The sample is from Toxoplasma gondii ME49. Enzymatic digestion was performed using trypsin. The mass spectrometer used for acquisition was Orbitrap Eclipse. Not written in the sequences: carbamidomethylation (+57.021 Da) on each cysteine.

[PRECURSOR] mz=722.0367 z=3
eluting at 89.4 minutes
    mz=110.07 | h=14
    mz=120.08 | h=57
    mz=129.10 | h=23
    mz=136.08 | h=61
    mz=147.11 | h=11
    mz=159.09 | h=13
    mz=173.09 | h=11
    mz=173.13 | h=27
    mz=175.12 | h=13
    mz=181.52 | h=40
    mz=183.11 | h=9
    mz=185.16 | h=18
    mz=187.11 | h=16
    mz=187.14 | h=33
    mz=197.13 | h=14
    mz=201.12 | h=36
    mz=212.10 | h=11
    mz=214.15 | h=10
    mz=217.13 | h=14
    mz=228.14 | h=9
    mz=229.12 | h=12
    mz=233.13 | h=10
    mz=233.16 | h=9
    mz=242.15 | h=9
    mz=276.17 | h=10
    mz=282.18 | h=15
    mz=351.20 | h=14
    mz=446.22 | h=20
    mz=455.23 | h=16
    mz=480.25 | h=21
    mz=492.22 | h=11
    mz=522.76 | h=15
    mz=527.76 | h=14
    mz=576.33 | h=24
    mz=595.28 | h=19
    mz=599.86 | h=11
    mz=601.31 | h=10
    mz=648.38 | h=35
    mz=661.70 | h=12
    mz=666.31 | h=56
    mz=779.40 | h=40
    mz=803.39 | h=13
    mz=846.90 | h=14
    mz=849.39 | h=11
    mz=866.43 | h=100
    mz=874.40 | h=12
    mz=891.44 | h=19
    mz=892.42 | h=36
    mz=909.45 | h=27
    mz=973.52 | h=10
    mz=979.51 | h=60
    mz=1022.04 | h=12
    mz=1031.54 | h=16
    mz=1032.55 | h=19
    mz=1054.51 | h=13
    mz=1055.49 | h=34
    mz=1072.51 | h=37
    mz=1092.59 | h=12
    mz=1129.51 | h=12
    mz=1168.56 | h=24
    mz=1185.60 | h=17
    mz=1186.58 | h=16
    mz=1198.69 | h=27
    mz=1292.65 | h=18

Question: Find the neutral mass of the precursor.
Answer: Taking the proton mass 1.00728 off the m/z and then multiplying by 3 gives 2163.088 Da.

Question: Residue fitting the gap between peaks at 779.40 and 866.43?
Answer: The step is 87.03; serine (S) has residue mass 87.03 and matches it.

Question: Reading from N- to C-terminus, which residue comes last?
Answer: Residue: lysine (K).

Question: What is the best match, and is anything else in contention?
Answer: {"QLAVSHDSAYLLSIADEGFK": 0.99}

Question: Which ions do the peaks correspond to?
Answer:
Imm-H 110.07
Imm-F 120.08
y(1)-H2O 129.10
Imm-Y 136.08
y(1) 147.11
int LS-CO 173.13
int LS-H2O 183.11
int VS 187.11
int LS 201.12
a(2) 214.15
b(2) 242.15
y(3) 351.20
b(9)-H2O²⁺ 446.22
b(9)²⁺ 455.23
y(4) 480.25
b(10)-H2O²⁺ 527.76
y(5) 595.28
y(6) 666.31
y(7) 779.40
y(8) 866.43
b(9)-H2O 891.44
b(9)-NH3 892.42
b(9) 909.45
y(9) 979.51
b(10)-NH3 1055.49
b(10) 1072.51
y(10) 1092.59
b(11)-NH3 1168.56
b(11) 1185.60

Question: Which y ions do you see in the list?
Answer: y1, y3, y4, y5, y6, y7, y8, y9 and y10.

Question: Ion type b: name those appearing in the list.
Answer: b2, b9, b10 and b11.